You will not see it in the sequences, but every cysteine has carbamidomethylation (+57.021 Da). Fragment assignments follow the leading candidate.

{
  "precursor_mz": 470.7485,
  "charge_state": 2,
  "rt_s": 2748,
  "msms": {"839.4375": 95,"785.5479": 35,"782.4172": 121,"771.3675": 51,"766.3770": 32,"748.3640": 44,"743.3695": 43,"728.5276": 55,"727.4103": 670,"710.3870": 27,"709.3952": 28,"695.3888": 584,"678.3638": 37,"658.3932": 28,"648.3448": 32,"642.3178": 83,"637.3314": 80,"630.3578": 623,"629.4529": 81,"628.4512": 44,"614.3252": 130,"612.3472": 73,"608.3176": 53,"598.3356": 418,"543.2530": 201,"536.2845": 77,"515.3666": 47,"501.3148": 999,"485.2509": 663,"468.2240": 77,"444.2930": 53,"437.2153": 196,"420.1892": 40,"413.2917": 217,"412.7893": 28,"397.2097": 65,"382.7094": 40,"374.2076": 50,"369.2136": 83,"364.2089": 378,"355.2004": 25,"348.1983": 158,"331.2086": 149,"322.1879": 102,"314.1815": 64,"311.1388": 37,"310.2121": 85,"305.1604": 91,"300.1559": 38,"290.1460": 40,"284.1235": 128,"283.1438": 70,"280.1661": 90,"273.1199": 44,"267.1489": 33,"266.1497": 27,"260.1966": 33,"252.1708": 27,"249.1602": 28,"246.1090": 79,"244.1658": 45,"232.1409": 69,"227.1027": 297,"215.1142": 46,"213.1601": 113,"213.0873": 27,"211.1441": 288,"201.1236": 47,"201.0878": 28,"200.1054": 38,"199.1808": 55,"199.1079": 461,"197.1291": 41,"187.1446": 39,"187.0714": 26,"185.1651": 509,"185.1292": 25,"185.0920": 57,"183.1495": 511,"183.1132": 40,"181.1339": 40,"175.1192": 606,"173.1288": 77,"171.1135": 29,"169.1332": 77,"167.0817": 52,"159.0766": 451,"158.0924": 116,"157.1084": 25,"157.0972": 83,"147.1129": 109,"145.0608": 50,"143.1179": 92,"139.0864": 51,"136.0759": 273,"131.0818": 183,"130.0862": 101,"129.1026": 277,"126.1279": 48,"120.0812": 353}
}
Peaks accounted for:
* 175.1192 = y1
* 322.1879 = y2
* 485.2509 = y3
* 598.3356 = y4
* 695.3888 = y5
* 348.1983 = y5 2+
* 782.4172 = y6
* 839.4375 = y7
* 159.0766 = b2
* 246.1090 = b3
* 766.3770 = b7
* 157.1084 = y1-H2O
* 158.0924 = y1-NH3
* 305.1604 = y2-NH3
* 468.2240 = y3-NH3
* 678.3638 = y5-NH3
* 382.7094 = y6-H2O 2+
* 748.3640 = b7-H2O
* 131.0818 = a2
* 355.2004 = internal GSPI
* 374.2076 = internal PIY
* 120.0812 = imm. F
* 136.0759 = imm. Y
Best match: TGSPIYFR - very strong
Modifications: none
Formula: C44H65N11O12
Calculated monoisotopic mass: 939.4814 Da
Mass error: +1.1 ppm
Residues the ladder does not order: none
Likely also present: LVPEGIVGR, charge 2, m/z 470.28; its peaks: b2 213.1601, y2 232.1409, b3 310.2121, y3 331.2086, y4 444.2930, y5 501.3148, y6 630.3578, y7 727.4103

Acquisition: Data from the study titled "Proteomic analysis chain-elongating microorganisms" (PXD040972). Recorded for this sample: organism: Clostridium kluyveri-dominated enrichment culture; material: cell pellet; medium: mineral medium. The peptides come from proteins digested with trypsin. Measured on Q Exactive (HCD).